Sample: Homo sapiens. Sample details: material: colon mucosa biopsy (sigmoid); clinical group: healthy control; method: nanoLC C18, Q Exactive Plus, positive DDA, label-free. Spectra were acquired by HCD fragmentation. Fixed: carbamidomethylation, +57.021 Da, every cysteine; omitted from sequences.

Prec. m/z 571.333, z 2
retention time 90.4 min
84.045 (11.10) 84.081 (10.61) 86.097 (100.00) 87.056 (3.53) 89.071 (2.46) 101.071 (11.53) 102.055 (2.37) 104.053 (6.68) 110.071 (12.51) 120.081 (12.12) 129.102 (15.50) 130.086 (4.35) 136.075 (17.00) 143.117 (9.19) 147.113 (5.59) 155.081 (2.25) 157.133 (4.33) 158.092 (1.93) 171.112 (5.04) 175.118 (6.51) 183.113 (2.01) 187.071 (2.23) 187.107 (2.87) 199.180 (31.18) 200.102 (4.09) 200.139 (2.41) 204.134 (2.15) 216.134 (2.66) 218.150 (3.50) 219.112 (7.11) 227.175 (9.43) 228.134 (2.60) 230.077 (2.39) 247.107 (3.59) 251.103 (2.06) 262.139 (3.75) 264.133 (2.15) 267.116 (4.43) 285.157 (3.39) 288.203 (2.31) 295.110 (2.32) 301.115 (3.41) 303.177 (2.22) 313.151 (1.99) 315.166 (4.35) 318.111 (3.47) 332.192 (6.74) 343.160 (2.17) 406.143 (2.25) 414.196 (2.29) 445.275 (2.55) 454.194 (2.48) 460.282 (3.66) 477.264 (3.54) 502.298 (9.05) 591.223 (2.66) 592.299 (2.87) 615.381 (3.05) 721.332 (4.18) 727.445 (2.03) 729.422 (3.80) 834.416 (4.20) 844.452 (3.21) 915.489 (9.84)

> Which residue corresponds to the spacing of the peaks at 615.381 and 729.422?
A difference of 114.041 is observed; it matches asparagine (N), residue mass 114.043.

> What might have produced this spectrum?
ILADNLGLNAK - 0.99

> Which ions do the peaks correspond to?
84.081 is imm. K-NH3; 86.097 is imm. L/I; 87.056 is imm. N; 129.102 is y1-H2O; 130.086 is y1-NH3; 143.117 is internal-LG-CO; 147.113 is y1; 171.112 is internal-LG; 187.071 is internal-AD; 199.180 is a2; 200.139 is y2-H2O; 218.150 is y2; 227.175 is b2; 228.134 is internal-NL; 230.077 is internal-DN; 285.157 is internal-NLG; 301.115 is internal-ADN; 315.166 is y3-NH3; 332.192 is y3; 343.160 is internal-DNL; 414.196 is internal-LADN; 445.275 is y4; 502.298 is y5; 615.381 is y6; 729.422 is y7; 844.452 is y8; 915.489 is y9

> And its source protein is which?
Meprin A subunit alpha (MEP1A, Q16819), residues 82 to 92.